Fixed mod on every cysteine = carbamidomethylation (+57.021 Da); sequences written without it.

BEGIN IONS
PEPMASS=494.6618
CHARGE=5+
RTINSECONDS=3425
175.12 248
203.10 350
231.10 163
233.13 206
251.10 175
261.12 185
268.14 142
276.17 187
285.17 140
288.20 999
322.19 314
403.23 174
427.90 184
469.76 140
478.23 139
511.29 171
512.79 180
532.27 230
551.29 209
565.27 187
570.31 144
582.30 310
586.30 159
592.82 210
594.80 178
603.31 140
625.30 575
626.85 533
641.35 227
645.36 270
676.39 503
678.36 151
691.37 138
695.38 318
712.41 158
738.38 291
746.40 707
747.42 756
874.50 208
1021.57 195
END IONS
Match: QRPAEIKDYSPYFKTIEDLR - high
Chemical formula: C112H173N29O34 | Explained intensity: 60% | Cleavages seen: 15 of 19 | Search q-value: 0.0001 | Protein's organism: Homo sapiens
Ions assigned: y_1 (175.12), int PY-CO (233.13), int YS (251.10), int PY (261.12), b_2-NH3 (268.14), int FK (276.17), b_2 (285.17), y_2 (288.20), y_3 (403.23), y_10+++ (427.90), b_8++ (469.76), y_8++ (511.29), y_4 (532.27), b_9++ (551.29), b_5-NH3 (565.27), b_5 (582.30), b_10-NH3++ (586.30), y_9++ (592.82), b_10++ (594.80), y_10++ (641.35), y_5 (645.36), b_6-NH3 (678.36), b_6 (695.38), y_6 (746.40), y_7 (874.50), y_8 (1021.57)
Likely co-fragmented peptide: KYDAFLASESLIK/3 at m/z 495.60, with b_4 (478.23), b_5 (625.30), y_6 (676.39), b_6 (738.38)

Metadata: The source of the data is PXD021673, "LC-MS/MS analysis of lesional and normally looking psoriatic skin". The sample was taken from Homo sapiens. Sample details: material: healthy skin; clinical group: healthy volunteer. Peptides were produced with trypsin as the protease. Instrument and fragmentation method: Q Exactive, HCD.